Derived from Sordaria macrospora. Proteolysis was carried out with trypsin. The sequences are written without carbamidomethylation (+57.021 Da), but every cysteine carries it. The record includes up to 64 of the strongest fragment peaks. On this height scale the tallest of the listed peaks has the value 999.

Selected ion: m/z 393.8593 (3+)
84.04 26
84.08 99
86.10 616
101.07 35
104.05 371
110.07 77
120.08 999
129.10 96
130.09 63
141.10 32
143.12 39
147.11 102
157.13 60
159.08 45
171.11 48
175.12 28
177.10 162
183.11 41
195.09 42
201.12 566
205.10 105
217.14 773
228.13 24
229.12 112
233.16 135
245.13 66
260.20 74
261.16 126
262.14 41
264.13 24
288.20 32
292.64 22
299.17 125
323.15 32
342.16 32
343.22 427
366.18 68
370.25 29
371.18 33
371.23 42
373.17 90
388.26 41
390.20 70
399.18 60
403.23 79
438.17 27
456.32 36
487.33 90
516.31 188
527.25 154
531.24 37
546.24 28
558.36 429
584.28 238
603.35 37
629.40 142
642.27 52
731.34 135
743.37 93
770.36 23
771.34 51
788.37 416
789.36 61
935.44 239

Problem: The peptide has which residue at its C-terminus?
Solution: K (lysine).

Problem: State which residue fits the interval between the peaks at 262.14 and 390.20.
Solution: They sit 128.06 apart, and that matches glutamine (Q) (residue mass 128.06).

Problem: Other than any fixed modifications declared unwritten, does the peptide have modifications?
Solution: Negative.

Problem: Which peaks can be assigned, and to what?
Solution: 147.11 (y1 +K), 262.14 (y2 +D), 390.20 (y3 +Q), 264.13 (y4++ +H), 584.28 (y5 +G), 292.64 (y5++), 731.34 (y6 +F), 366.18 (y6++), 788.37 (y7 +G), 935.44 (y8 +F), 245.13 (b2 +MI), 129.10 (y1-H2O), 130.09 (y1-NH3), 373.17 (y3-NH3), 770.36 (y7-H2O), 771.34 (y7-NH3), 217.14 (a2), 177.10 (internal FG-CO), 195.09 (internal GH), 205.10 (internal FG), 233.16 (internal IF-CO), 261.16 (internal IF), 323.15 (internal GHQ), 342.16 (internal FGH), 399.18 (internal GFGH), 438.17 (internal GHQD), 84.04 (immonium Q-NH3), 84.08 (immonium K-NH3), 86.10 (immonium L/I), 101.07 (immonium Q), 104.05 (immonium M), 110.07 (immonium H), 120.08 (immonium F)

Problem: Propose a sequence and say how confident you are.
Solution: MIFGFGHQDK
ID confidence: 99%
Alternative assignments: none

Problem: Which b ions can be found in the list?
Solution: b2.

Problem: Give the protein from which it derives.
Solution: HECT-type E3 ubiquitin transferase (SMACR_06263, A0A8S8ZDN5), residues 2732 to 2741.

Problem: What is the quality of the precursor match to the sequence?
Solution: theoretical_mz=393.8587; error=+1.5 ppm.